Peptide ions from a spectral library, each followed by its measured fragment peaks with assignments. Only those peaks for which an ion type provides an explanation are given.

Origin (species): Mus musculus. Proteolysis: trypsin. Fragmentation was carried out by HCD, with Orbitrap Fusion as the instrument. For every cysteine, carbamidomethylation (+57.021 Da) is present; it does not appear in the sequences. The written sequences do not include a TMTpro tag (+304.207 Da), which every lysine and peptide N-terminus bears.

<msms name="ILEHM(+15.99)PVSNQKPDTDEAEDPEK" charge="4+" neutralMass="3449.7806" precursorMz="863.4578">
<peaks>
<peak x="110.072" I="3071" label="imm. H"/>
<peak x="305.215" I="1529" label="tag ion"/>
<peak x="339.213" I="2179" label="y3^2"/>
<peak x="399.247" I="9208" label="b4^2"/>
<peak x="418.299" I="1152" label="b1"/>
<peak x="451.322" I="3498" label="y1"/>
<peak x="472.765" I="5278" label="b5^2"/>
<peak x="531.385" I="1189" label="b2"/>
<peak x="580.364" I="1938" label="y2"/>
<peak x="660.428" I="5297" label="b3"/>
<peak x="677.418" I="9999" label="y3"/>
<peak x="762.445" I="1229" label="internal SNQK"/>
<peak x="792.445" I="1770" label="y4"/>
<peak x="797.485" I="1844" label="b4"/>
<peak x="880.528" I="1523" label="b5-64"/>
<peak x="921.494" I="958" label="y5"/>
<peak x="944.519" I="1201" label="b5"/>
<peak x="1254.155" I="1290" label="y17^2"/>
<peak x="1549.715" I="1073" label="y11"/>
</peaks>
</msms>
Certainty: probable, 90%

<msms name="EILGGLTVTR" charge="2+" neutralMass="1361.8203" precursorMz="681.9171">
<peaks>
<peak x="158.092" I="2191" label="y1-17"/>
<peak x="175.119" I="9019" label="y1"/>
<peak x="259.141" I="2849" label="y2-17"/>
<peak x="305.215" I="6792" label="tag ion"/>
<peak x="358.209" I="2316" label="y3-17"/>
<peak x="434.258" I="6316" label="b1"/>
<peak x="547.343" I="6345" label="b2"/>
<peak x="660.429" I="4173" label="b3"/>
<peak x="672.913" I="2887" label="parent-18^2"/>
<peak x="703.410" I="4359" label="y7"/>
<peak x="774.470" I="6641" label="b5"/>
<peak x="816.496" I="4254" label="y8"/>
<peak x="887.555" I="3634" label="b6"/>
<peak x="929.579" I="9999" label="y9"/>
<peak x="970.593" I="2713" label="b7-18"/>
<peak x="988.605" I="2446" label="b7"/>
</peaks>
</msms>
Certainty: secure, 99%

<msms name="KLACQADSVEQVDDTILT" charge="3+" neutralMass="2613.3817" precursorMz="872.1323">
<peaks>
<peak x="101.071" I="1010" label="imm. Q"/>
<peak x="215.140" I="1202" label="y2-18"/>
<peak x="233.150" I="1187" label="y2"/>
<peak x="314.099" I="1587" label="internal DDT-18"/>
<peak x="332.110" I="988" label="internal DDT"/>
<peak x="461.324" I="2761" label="b3^2"/>
<peak x="541.343" I="1182" label="b4^2"/>
<peak x="605.369" I="2355" label="b5^2"/>
<peak x="640.889" I="2820" label="b6^2"/>
<peak x="698.402" I="8754" label="b7^2"/>
<peak x="732.913" I="5190" label="b8-18^2"/>
<peak x="741.919" I="9564" label="b8^2"/>
<peak x="782.448" I="4248" label="b9-18^2"/>
<peak x="791.452" I="6235" label="b9^2"/>
<peak x="846.969" I="867" label="b10-18^2"/>
<peak x="855.974" I="9999" label="b10^2"/>
<peak x="911.499" I="766" label="b11-17^2"/>
<peak x="920.003" I="9062" label="b11^2"/>
<peak x="969.539" I="1691" label="b12^2"/>
<peak x="1126.086" I="767" label="b15-18^2"/>
<peak x="1126.590" I="1203" label="b15-18^2+i"/>
</peaks>
</msms>
Certainty: secure, 99%